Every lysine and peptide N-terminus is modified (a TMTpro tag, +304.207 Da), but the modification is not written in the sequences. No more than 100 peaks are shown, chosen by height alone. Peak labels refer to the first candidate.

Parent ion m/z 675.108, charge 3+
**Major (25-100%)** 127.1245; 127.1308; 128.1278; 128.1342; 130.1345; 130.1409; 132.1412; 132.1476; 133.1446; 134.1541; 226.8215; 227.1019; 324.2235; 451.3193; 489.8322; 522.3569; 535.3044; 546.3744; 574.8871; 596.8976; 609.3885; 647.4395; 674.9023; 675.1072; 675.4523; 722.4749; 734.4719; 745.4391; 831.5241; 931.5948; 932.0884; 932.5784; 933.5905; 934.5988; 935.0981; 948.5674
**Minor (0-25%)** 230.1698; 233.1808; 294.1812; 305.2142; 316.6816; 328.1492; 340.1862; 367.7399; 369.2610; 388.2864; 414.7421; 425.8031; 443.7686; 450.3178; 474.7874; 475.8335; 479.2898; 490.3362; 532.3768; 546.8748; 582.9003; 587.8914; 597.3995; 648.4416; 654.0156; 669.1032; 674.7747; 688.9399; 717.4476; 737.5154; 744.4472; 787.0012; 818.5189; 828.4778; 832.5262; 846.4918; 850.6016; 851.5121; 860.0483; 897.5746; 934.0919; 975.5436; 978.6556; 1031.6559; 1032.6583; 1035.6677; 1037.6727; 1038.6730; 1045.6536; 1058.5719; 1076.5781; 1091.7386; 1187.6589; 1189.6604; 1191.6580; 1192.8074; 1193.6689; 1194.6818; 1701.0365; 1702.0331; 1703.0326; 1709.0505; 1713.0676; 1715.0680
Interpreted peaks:
451.3193	y1 +K
647.4395	y3 +PV
324.2235	y3++
734.4719	y4 +S
367.7399	y4++
831.5241	y5 +P
932.5784	y6 +T
1045.6536	y7 +L
737.5154	b1 +K
369.2610	b1++
850.6016	b2 +L
425.8031	b2++
978.6556	b3 +Q
489.8322	b3++
1091.7386	b4 +L
546.3744	b4++
596.8976	b5++ +T
688.9399	b7++ +PS
787.0012	b9++ +PV
532.3768	y2-H2O
717.4476	y4-NH3
587.8914	b5-H2O++
669.1032	prec-H2O+++
675.1072	prec+++
305.2142	cleaved tag
127.1245	tag reporter
127.1308	tag reporter
128.1278	tag reporter
128.1342	tag reporter
130.1345	tag reporter
130.1409	tag reporter
132.1412	tag reporter
132.1476	tag reporter
133.1446	tag reporter
134.1541	tag reporter
490.3362	b3++ isotope
546.8748	b4++ isotope
597.3995	b5++ isotope
648.4416	y3 isotope
832.5262	y5 isotope
Peptide candidates: {"KLQLTPSPVK": 0.99}
Mods: only the fixed ones | Formula: C75[13C]21H166N16[15N]6O23 | Theoretical neutral mass: 2022.3023 Da | Matched intensity: 59% | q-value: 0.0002 | Protein match: Methionyl-tRNA formyltransferase (fmt, Q6MJL7) | Protein positions: 44-53 | Order not fixed by the main ion series: P8-V9
Likely co-fragmented peptide: TEPLTETPELSAK, charge 3, m/z 675.39; its peaks: y2 522.3569, b2 535.3044, y3 609.3885, y4 722.4749, b4 745.4391, b5 846.4918, y5 851.5121, y6 948.5674, b7 1076.5781

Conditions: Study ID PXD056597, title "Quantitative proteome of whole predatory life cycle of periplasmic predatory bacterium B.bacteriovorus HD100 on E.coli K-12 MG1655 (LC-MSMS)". The biological source of the sample is Bdellovibrio bacteriovorus HD100. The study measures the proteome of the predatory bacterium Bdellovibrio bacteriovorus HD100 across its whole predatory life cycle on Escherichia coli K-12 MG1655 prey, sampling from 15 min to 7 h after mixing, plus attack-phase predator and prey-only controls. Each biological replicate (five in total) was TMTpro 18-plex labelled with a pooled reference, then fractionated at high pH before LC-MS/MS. Experimental condition: strain: HD100 and K-12 MG1655; material: cell pellet; genotype: wild type; medium: Ca/HEPES buffer. Protein cleavage by trypsin. The spectra were recorded on Orbitrap Fusion Lumos.